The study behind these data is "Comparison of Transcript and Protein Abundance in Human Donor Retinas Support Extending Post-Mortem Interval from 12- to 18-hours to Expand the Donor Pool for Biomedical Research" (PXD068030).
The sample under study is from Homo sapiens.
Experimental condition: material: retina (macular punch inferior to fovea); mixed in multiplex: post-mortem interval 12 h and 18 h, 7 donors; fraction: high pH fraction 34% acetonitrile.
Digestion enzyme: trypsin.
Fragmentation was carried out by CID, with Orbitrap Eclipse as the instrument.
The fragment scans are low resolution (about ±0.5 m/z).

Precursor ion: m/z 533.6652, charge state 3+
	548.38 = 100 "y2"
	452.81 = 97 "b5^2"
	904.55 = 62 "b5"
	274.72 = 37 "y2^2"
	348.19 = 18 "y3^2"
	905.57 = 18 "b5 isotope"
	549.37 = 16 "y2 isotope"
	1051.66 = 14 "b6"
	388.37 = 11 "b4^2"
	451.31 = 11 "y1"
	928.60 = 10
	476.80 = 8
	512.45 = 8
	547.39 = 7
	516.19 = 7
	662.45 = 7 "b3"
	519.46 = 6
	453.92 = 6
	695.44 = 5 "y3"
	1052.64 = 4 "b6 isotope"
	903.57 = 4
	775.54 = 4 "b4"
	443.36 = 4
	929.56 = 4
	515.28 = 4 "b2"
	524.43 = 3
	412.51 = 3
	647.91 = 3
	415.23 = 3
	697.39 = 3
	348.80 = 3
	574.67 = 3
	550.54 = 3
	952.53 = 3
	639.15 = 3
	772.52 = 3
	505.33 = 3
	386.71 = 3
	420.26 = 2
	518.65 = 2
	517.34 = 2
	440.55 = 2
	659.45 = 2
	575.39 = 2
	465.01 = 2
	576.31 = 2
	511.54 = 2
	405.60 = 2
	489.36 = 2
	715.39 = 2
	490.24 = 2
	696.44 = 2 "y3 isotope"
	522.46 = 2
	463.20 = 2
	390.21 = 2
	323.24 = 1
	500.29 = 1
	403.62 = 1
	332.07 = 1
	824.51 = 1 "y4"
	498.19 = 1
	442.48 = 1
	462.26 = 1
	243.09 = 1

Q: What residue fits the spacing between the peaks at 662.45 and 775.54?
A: That is a gap of 113.09, so it matches leucine or isoleucine (L/I) (residue mass 113.08).

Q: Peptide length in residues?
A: 8 amino acid residues.

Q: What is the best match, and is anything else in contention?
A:
- [TMTpro]-PLFLEFPK[TMTpro]	99%

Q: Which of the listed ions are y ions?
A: y1, y2, y3 and y4.

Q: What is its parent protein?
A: Lysosomal alpha-glucosidase (GAA, P10253), residues 726 to 733.

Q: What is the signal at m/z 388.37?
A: m/z 388.37 is identified as b4^2, representing the first 4 residues (PLFL), charge 2+.